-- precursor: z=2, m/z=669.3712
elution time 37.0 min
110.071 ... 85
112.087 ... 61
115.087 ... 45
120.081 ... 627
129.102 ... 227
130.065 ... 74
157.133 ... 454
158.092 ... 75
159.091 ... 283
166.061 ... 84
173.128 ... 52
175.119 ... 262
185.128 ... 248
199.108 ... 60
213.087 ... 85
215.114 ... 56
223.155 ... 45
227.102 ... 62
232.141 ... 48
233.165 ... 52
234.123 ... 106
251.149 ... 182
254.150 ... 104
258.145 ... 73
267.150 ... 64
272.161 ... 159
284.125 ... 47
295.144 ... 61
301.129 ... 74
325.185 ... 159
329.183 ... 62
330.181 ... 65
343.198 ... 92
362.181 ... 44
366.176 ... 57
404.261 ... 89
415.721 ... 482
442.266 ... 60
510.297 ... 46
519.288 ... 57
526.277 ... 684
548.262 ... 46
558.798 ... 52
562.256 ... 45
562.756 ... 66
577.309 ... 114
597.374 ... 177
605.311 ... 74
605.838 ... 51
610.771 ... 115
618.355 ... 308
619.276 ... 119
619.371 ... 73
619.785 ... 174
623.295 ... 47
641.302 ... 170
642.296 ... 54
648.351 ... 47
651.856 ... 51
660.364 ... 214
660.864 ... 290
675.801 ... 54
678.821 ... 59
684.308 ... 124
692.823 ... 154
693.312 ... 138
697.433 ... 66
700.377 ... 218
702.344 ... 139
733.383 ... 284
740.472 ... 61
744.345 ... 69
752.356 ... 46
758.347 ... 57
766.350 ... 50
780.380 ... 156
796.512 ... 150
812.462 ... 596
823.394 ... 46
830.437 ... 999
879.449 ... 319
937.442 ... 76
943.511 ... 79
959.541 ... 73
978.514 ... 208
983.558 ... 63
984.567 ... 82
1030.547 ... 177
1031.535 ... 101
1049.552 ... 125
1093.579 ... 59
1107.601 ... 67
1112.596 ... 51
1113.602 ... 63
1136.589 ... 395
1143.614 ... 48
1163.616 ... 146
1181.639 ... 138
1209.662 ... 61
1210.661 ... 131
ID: ALSAVVRDFFGR (secure)
Formula: C61H96N18O16 | Precursor mass error: +2.0 ppm | Bond coverage: 9 of 11 | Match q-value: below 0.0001 | Protein: DNA-directed RNA polymerase subunit beta (rpoB, B2UQY2) | Protein positions: 431-442
Interpreted peaks: Imm-R-NH3 (112.087), Imm-F (120.081), a2 (157.133), y1-NH3 (158.092), y1 (175.119), b2 (185.128), y2-NH3 (215.114), y2 (232.141), b3-H2O (254.150), internal SAV (258.145), internal FF-CO (267.150), b3 (272.161), internal FF (295.144), b4-H2O (325.185), b4 (343.198), y3-NH3 (362.181), b5 (442.266), y4 (526.277), y10++ (577.309), y5-H2O (623.295), y5 (641.302), precursor-H2O++ (660.364), precursor-H2O++ iso1 (660.864), b7 (697.433), y6-NH3 (780.380), b8 (812.462), y7-NH3 (879.449), b9 (959.541), y8-NH3 (978.514), y9-NH3 (1049.552), y10-NH3 (1136.589), b11 (1163.616)
Likely also present: IHDKEEANWNFFLSLPDVDRTK/4 at m/z 669.34, with b2 (251.149), b3 (366.176), y3 (404.261), y4 (519.288), y5 (618.355), y6 (733.383), b6 (752.356), b7 (823.394), y7 (830.437), b8 (937.442), y9 (1030.547)

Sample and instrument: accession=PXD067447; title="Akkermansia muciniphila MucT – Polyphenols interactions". The sample under study is from Akkermansia muciniphila ATCC BAA-835. Recorded for this sample: strain: MucT (ATCC BAA-835); material: cells; medium: basal medium; treatment: vehicle control; time: 21 h. Proteins were subjected to digestion with trypsin. Spectra from Orbitrap Exploris 480, fragmentation method HCD.